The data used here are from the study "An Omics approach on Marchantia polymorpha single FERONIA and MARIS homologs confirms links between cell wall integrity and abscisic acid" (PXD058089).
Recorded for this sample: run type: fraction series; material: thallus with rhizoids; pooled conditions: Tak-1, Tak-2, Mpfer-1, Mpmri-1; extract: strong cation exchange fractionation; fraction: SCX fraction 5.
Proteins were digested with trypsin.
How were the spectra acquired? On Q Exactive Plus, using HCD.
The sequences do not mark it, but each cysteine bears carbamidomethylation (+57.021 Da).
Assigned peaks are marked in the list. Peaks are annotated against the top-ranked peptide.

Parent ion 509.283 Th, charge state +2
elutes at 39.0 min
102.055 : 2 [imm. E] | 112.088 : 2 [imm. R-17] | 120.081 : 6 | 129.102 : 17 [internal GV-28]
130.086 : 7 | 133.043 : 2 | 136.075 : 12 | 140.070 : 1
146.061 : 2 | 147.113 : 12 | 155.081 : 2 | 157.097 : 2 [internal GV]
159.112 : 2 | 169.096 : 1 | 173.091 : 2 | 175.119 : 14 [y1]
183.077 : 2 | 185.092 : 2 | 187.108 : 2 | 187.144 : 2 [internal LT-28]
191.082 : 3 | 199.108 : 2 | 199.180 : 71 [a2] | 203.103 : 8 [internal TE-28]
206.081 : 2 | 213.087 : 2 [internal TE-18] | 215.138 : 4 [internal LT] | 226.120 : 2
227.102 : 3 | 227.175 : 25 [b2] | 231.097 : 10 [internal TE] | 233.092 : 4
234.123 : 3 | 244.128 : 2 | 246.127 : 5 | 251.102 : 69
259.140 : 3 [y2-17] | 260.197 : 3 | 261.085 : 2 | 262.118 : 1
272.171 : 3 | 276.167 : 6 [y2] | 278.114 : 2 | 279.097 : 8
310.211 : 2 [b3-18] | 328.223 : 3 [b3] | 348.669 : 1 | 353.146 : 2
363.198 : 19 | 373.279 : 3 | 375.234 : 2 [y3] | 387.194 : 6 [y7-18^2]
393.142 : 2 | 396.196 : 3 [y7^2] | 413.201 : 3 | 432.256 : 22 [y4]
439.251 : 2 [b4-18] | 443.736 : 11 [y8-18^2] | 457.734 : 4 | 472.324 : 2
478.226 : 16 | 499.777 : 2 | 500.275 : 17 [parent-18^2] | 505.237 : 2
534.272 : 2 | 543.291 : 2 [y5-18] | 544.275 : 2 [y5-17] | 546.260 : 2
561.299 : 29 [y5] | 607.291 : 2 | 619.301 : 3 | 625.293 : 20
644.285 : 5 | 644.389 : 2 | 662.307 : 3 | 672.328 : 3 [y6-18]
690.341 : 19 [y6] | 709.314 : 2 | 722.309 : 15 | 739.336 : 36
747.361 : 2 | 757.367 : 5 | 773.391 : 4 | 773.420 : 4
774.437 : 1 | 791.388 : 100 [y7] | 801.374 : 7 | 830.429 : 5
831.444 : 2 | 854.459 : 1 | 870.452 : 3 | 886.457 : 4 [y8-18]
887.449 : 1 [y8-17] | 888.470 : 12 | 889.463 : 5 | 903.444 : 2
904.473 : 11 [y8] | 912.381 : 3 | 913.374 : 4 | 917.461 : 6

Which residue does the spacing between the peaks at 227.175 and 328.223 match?
The gap is 101.048, which matches threonine (T), residue mass 101.048.

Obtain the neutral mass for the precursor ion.
Neutral mass: 1016.551 Da; formula: (m/z − 1.00728) × 2.

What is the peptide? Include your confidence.
LLTEEGVTR
Probability correct: 99%
Apparently also in the isolation window: KDEGVDLLK (2+, m/z 508.79): y1 147.113, b2 244.128, y2 260.197, y3 373.279, b6 644.285, b7 757.367, b8 870.452, y8 888.470